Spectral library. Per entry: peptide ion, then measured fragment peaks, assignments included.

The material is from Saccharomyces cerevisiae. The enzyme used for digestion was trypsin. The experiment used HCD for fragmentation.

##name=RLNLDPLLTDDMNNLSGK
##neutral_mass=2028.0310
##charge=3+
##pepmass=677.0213
               mass  relative abundance               label
           104.0532                  26               Imm-M
           110.0718                   4
           120.0812                  16
           129.1030                   9               y1-18
           130.0869                   4               y1-17
           136.0762                  25
           147.1140                   8                  y1
           172.1157                  14
           175.1202                  12
           183.1505                   8
           201.1234                  15
           204.1341                  12                  y2
           215.1409                   4
           217.1378                  66
           229.1186                  16
           245.1332                  11
           246.1573                  23
           285.1996                   5
           286.1423                  12
           291.1677                  18                  y3
           306.6778                   5                b5^2
           332.1099                   8        TDD internal
           355.2029                  17                b6^2
           360.1597                   5
           371.2276                   5
           384.2377                   6                  b3
           404.2500                   6                  y4
           417.1819                   7
           435.2748                  11
           461.2010                   5
           497.3216                   9                  b4
           502.2729                   4
           518.2932                   7                  y5
           533.2709                   5
           595.3251                   5               b5-17
           612.3489                 100                  b5
           621.3341                   5
           632.3409                  15                  y6
           662.3104                  13
           708.3772                   5
           709.4023                  37                  b6
           761.3804                  15
           763.3762                  12                  y7
           765.3928                  18
           794.4892                  23
           822.4543                  90
           823.4388                  36
           824.4290                  11
           874.4756                   4
           878.4042                  16                  y8
           907.5749                  12                  a8
           935.5581                  24                  b8
           936.5128                  11
           961.4917                  10
           992.5259                  20
           993.4422                  26                  y9
           994.4686                   7
          1077.4622                   4              y10-17
          1089.5546                   4
          1094.4849                  27                 y10
          1107.5466                  51
          1124.5726                   5
          1207.5789                  11                 y11
          1220.6348                   5
Est. probability: 99%

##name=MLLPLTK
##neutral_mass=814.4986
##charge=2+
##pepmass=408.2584
               mass  relative abundance               label
           102.0926                   2
           104.0533                  53               Imm-M
           110.0719                   5
           119.0500                  11
           120.0815                  18
           129.1029                  21               y1-18
           130.0871                  12               y1-17
           136.0763                 100
           136.5010                   3
           143.1201                   2
           147.0451                  10
           147.1133                  18                  y1
           148.9011                   2
           169.1348                   3
           171.1159                   3
           172.1162                  29
           173.1301                   5
           175.1203                   7
           183.1501                  12      LP-28 internal
           199.1820                   6
           201.1249                   4
           207.1150                   3
           211.1455                  19         LP internal
           215.1404                   5         LT internal
           217.1379                  90                  a2
           225.0466                   6
           230.1518                   8               y2-18
           245.1331                  25                  b2
           248.1619                  36                  y2
           256.0859                   5
           294.1837                   4     PLT-18 internal
           312.1925                  14        PLT internal
           324.2295                   6        LLP internal
           361.2474                   9                  y3
           384.2580                   3
           391.2015                   4
           397.6685                   4
           423.1809                   4
           425.1834                   3
           425.2787                   6       LPLT internal
           432.1886                   3
           432.6882                   5
           433.1900                  12
           440.2908                   7               y4-18
           453.2119                   3
           458.2997                  67                  y4
           460.2539                   4
           479.2118                   3
           487.7207                   4
           488.2262                   7
           488.7235                   7
           496.2306                   6
           496.7395                   4
           497.2345                  13
           501.2083                   3
           514.7218                   3
           553.3738                   7               y5-18
           571.3843                  31                  y5
           616.3723                   4
           647.2470                   3
           684.4590                  16
           835.3704                   4
Est. probability: 99%

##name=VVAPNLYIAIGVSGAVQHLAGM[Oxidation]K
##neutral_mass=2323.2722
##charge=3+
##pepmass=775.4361
               mass  relative abundance               label
           101.0713                  11               Imm-Q
           129.1029                  10               y1-18
           136.0763                 100               Imm-Y
           143.1182                  18
           147.1136                   8                  y1
           171.1134                  10
           171.1500                  48                  a2
           199.1453                  44                  b2
           200.1421                   8
           212.1039                  30
           228.1361                   9        GAV internal
           243.1092                  10
           249.1620                  10
           270.1828                   9                  b3
           277.1568                  11
           284.1982                   9
           299.1360                  11
           325.1885                  21        PNL internal
           413.2182                  12
           460.2572                   8
           481.2798                   8                  b5
           488.2538                  17       PNLY internal
           509.2791                   8
           525.1943                  10
           526.3018                  29
           557.7905                   8               y11^2
           559.2947                   8
           594.2152                  61
           601.3416                  10      PNLYI internal
           617.3211                  10
           622.3591                   9
           635.8359                   9               y13^2
           636.3379                   9       y13^2 isotope
           639.3864                  12
           672.3689                  27
           692.8777                   7
           693.2789                  38
           696.4065                   9
           727.8976                  10               y15^2
           728.4008                  11       y15^2 isotope
           743.4129                  10
           784.4283                   8
           800.4147                   9                  y7
           809.4945                  19
           822.3187                  14
           866.4727                   8
           879.3422                  44
           922.5736                  12
           966.3821                  44
           980.4977                  10
          1027.5431                  12                 y10
          1028.5614                  10
          1050.5735                   9              y11-64
          1063.3882                  12
          1080.4209                  46
          1114.5760                  19                 y11
          1206.6582                  14
          1226.4622                  12
          1233.6444                   7
          1243.4880                  27
          1270.6659                  23                 y13
          1383.7548                   9                 y14
          1406.5426                  17
          1454.7877                   9                 y15
Est. probability: 99%

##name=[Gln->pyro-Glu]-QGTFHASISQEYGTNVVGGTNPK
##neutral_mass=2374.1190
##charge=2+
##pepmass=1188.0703
               mass  relative abundance               label
           110.0715                  46               Imm-H
           115.1894                   5
           120.0812                   7               Imm-F
           121.8501                   5
           129.1037                   7               y1-18
           149.4587                   4
           157.4789                   6
           226.1566                  14               y2-18
           244.1664                  73                  y2
           341.1844                   8               y3-17
           358.2095                  20                  y3
           359.1433                   5
           388.7599                   5
           459.2568                   9                  y4
           516.2796                  14                  y5
           526.2423                  51                  a5
           538.2595                   7
           554.2375                 100                  b5
           556.2634                   7
           573.3027                  77                  y6
           597.2833                  14                  a6
           625.2735                  69                  b6
           672.3668                  32                  y7
           684.3135                  10                  a7
           694.2985                  27               b7-18
           712.3075                  44                  b7
           771.4390                  10                  y8
           797.4055                   8
           807.3806                  43               b8-18
           825.3875                  31                  b8
           852.4033                  10               b16^2
           852.8860                  11
           885.4786                   7                  y9
           894.4165                  10               b9-18
           912.4286                   9                  b9
           979.9837                   9               y19^2
           980.4919                  14       y19^2 isotope
          1022.4728                   9              b10-18
          1040.4827                  18                 b10
          1043.5623                  32                 y11
          1044.5530                  17
          1169.5355                  28                 b11
          1171.5635                   7
          1179.5791                  23
          1206.6182                  19                 y12
          1332.6047                  18                 b12
          1333.5880                  12
          1335.6719                  17                 y13
          1336.6482                   7
          1463.7195                  10                 y14
          1464.7555                   6
          1533.7250                   7              y15-17
          1550.7487                  35                 y15
          1604.7737                   8
          1605.7061                   9
          1663.8330                   8                 y16
          1703.7803                  10                 b16
          1733.8682                   8
          1750.8784                  17                 y17
          1752.8375                  10
          1803.8795                  11              y18-18
          1821.9167                  13                 y18
Est. probability: 99%

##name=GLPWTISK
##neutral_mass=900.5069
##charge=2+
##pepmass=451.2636
               mass  relative abundance               label
           101.0713                   2
           101.1077                   1               Imm-K
           102.0554                   2
           110.0717                   3
           112.0875                   1
           115.0874                   2
           116.0709                   1
           120.0816                   9
           125.0713                  13
           129.1029                  18               y1-18
           130.0656                   3
           130.0866                  10               y1-17
           136.0762                   2
           143.1185                 100                  a2
           147.1008                   2
           147.1137                  15                  y1
           158.0930                   2
           159.0925                   5               Imm-W
           171.1132                  15                  b2
           175.1197                  29
           187.1451                   3      TI-28 internal
           199.1073                   1
           201.1244                   2         IS internal
           215.1401                   2         TI internal
           216.1352                   7               y2-18
           234.1457                  24                  y2
           249.1245                   4
           256.1465                  19      PW-28 internal
           268.1307                   2
           269.1253                   2
           270.1242                   3      WT-18 internal
           277.1194                   5
           284.1404                  23         PW internal
           287.1358                   3
           288.1360                   4         WT internal
           302.1739                   2        TIS internal
           341.1618                   1
           347.2303                  10                  y3
           357.2029                   7             y6-18^2
           366.1507                   2
           366.2099                  68                y6^2
           366.2702                   1
           367.1716                  10
           368.1840                   2
           383.2069                   2
           385.1892                  25        PWT internal
           416.1945                   4
           430.2670                   2               y4-18
           434.2067                   3
           448.2787                  33                  y4
           470.2837                   2
           473.2382                   2
           480.2599                   7
           488.2525                   1       WTIS internal
           498.2722                   4       LPWT internal
           567.2938                   3
           585.3010                   3
           586.3116                   1
           603.3189                   2
           616.3486                   5               y5-18
           634.3588                  49                  y5
           634.4907                   2
           713.4037                   3               y6-18
           731.4119                  42                  y6
Est. probability: 99%